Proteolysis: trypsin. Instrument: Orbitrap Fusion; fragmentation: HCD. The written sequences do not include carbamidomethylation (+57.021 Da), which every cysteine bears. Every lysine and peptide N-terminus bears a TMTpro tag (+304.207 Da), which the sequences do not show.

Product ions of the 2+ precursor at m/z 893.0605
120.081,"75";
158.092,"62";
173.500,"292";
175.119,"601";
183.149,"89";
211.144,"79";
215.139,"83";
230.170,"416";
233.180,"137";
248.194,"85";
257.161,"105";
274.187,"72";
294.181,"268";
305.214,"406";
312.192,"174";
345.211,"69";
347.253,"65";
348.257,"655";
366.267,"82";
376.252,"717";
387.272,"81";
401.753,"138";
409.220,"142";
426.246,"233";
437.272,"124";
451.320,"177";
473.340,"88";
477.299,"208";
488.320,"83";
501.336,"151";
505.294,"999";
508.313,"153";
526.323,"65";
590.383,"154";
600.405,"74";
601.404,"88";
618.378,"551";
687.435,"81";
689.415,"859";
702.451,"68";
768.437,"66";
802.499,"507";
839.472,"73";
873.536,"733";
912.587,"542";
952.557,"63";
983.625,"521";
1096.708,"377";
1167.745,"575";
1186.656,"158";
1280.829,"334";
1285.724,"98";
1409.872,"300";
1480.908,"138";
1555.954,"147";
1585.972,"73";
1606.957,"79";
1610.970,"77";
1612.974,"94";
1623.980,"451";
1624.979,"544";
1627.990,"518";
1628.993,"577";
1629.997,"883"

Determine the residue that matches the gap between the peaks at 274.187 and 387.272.
For a gap of 113.085, the match is leucine or isoleucine (L/I), with residue mass 113.084.

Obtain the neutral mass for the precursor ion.
By the relation M = (m/z − 1.00728) × 2, M is 1784.106 Da.

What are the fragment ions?
y1 +R (175.119); y2 +V (274.187); y3 +L (387.272); y4 +T (488.320); y5 +I (601.404); y6 +T (702.451); y8 +PL (912.587); y9 +A (983.625); y10 +I (1096.708); y11 +A (1167.745); y12 +I (1280.829); y13 +E (1409.872); b1 +A (376.252); b2 +E (505.294); b3 +I (618.378); b4 +A (689.415); b5 +I (802.499); b6 +A (873.536); y1-17 (158.092); y2-17 (257.161); a1 (348.257); a2 (477.299); a3 (590.383); internal PL-28 (183.149); internal PL (211.144); internal LT (215.139); internal PLT-18 (294.181); internal PLT (312.192); internal PLTIT (526.323); cleaved tag (305.214)

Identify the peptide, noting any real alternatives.
  AEIAIAPLTITLVR: 99%

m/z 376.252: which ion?
The identity of the m/z 376.252 peak is b1: the first residue (A), charge 1+.